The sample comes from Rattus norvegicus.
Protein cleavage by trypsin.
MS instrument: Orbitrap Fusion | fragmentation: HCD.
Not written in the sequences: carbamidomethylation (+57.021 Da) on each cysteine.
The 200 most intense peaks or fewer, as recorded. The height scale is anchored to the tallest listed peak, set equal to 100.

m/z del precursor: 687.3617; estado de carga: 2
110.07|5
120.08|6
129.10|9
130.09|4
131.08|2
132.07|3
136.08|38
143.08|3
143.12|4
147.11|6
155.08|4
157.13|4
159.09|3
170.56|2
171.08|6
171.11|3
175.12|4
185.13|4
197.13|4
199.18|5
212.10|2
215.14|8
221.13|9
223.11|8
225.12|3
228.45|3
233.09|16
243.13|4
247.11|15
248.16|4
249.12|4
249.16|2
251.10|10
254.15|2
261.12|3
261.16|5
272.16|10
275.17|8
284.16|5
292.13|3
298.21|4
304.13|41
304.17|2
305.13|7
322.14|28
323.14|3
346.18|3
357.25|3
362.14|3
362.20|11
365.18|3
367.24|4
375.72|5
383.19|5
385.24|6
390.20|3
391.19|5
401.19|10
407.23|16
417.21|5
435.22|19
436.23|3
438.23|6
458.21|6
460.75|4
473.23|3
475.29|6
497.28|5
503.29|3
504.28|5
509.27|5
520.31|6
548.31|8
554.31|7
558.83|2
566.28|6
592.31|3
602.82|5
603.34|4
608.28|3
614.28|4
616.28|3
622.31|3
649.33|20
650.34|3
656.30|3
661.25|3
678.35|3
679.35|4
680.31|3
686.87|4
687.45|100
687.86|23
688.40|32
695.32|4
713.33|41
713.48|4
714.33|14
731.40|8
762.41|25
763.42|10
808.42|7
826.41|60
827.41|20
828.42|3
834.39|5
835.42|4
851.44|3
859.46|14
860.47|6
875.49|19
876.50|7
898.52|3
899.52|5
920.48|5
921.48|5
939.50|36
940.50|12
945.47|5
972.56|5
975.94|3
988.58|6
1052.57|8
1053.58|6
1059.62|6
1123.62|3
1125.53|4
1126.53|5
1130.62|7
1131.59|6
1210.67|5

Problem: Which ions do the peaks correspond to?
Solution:
129.10 → y1-H2O
130.09 → y1-NH3
136.08 → imm(Y)
143.12 → int LG-CO
147.11 → y1
157.13 → int AL-CO
171.11 → int LG
185.13 → int AL
223.11 → a2
233.09 → b2-H2O
251.10 → b2
254.15 → int SAL-H2O
272.16 → int SAL
275.17 → y3
292.13 → int AYG
298.21 → int ALI
304.13 → b3-H2O
305.13 → b3-H2O 13C
322.14 → b3
323.14 → b3 13C
385.24 → int SALI
407.23 → a4
417.21 → b4-H2O
435.22 → b4
436.23 → b4 13C
438.23 → y4
509.27 → y5
520.31 → a5
548.31 → b5
592.31 → y6-CH4SO
649.33 → y7-CH4SO
650.34 → y7-CH4SO 13C
656.30 → y6
678.35 → prec-H2O++
713.33 → y7
714.33 → y7 13C
762.41 → y8-CH4SO
763.42 → y8-CH4SO 13C
826.41 → y8
827.41 → y8 13C
828.42 → y8 13C2
875.49 → y9-CH4SO
876.50 → y9-CH4SO 13C
939.50 → y9
940.50 → y9 13C
988.58 → y10-CH4SO
1052.57 → y10
1053.58 → y10 13C
1059.62 → y11-CH4SO
1123.62 → y11

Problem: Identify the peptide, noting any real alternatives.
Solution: YSALILGM(+15.99)AYGAK - 0.99
Likely also present: ELGTIQQVISER (2+, m/z 686.87): y1 175.12, b2 243.13, y3 391.19, y4 504.28, y5 603.34, y6 731.40, y7 859.46, y10 1130.62